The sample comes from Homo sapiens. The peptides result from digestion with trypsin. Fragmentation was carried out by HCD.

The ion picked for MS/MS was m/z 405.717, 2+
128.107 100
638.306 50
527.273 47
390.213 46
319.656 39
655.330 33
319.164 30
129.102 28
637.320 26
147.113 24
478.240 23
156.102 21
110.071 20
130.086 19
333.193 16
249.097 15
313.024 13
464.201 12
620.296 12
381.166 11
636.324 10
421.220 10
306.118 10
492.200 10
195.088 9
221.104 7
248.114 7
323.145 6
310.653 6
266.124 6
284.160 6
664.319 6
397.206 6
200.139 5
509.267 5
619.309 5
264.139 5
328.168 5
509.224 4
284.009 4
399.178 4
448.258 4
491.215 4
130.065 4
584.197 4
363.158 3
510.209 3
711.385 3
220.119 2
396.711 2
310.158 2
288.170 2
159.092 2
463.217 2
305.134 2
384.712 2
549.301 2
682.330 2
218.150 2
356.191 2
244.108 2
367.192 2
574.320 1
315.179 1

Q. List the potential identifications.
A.
1) [Acetyl]-IQHGWK (secure)

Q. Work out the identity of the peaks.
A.
147.113  y(1)+
333.193  y(2)+
390.213  y(3)+
527.273  y(4)+
264.139  y(4)++
655.330  y(5)+
328.168  y(5)++
156.102  b(1)+
284.160  b(2)+
421.220  b(3)+
478.240  b(4)+
664.319  b(5)+
129.102  y(1)-H2O+
130.086  y(1)-NH3+
315.179  y(2)-H2O+
638.306  y(5)-NH3+
319.656  y(5)-NH3++
128.107  a(1)+
636.324  a(5)+
396.711  parent-H2O++
397.206  parent-NH3++
195.088  int HG
244.108  int GW
266.124  int QH
323.145  int QHG
381.166  int HGW
509.224  int QHGW
110.071  imm H
159.092  imm W

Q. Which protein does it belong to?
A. Spindlin-1 (SPIN1, Q9Y657), residues 58 to 63 (other genes whose proteins hold it: 2).

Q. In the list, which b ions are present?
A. b1, b2, b3, b4 and b5.

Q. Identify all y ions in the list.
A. y1, y2, y3, y4 and y5.